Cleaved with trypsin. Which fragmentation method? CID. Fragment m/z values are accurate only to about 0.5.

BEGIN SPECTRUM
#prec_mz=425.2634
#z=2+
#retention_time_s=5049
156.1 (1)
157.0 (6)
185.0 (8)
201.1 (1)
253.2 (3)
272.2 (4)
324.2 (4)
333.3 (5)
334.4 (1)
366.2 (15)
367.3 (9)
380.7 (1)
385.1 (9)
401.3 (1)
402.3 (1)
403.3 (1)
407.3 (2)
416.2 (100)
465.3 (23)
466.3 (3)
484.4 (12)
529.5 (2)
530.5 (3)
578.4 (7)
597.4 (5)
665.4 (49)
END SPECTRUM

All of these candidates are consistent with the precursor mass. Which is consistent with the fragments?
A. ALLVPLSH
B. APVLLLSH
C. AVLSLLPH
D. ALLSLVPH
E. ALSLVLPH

E

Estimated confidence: firm, 99%
Marked peaks: 156.1 is y1 | 157.0 is a2 | 185.0 is b2 | 253.2 is y2 | 272.2 is b3 | 324.2 is y6-H2O++ | 333.3 is y6++ | 366.2 is y3 | 385.1 is b4 | 416.2 is parent-H2O++ | 465.3 is y4 | 484.4 is b5 | 578.4 is y5 | 597.4 is b6 | 665.4 is y6